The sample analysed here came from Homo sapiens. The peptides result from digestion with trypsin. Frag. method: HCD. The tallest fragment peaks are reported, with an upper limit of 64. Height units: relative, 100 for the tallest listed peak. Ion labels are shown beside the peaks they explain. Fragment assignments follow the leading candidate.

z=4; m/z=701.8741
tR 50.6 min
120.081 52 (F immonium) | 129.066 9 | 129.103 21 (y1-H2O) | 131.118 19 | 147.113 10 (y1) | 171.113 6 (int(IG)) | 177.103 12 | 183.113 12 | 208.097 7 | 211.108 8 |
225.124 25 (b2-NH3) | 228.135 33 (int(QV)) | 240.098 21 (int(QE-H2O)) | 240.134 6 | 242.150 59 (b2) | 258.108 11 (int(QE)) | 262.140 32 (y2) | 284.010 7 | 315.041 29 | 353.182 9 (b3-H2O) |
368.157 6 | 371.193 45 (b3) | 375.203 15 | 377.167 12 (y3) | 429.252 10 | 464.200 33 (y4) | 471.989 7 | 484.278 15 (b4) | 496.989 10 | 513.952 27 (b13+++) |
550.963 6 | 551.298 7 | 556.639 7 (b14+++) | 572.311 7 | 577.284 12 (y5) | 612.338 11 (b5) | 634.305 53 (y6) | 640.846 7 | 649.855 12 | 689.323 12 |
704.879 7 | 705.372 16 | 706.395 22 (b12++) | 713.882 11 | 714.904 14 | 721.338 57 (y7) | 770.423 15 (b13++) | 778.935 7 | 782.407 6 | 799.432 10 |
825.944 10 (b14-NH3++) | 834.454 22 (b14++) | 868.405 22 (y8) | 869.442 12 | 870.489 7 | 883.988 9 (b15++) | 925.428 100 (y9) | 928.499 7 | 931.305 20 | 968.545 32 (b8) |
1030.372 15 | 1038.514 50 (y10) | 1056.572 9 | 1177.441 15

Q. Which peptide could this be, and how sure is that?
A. LQEIQKEVKSVEQQVIGFSGLSDDK
Reliability: 99%

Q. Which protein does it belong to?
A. BAG family molecular chaperone regulator 5 (BAG5, Q9UL15), residues 13 to 37.

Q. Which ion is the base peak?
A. The ion at m/z 925.428 is y9, corresponding to the last 9 residues (GFSGLSDDK), charge 1+.

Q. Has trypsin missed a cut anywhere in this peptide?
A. 2 altogether: after K6 and K9.

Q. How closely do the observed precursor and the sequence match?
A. The expected m/z is 701.8724, making the error +2.5 ppm.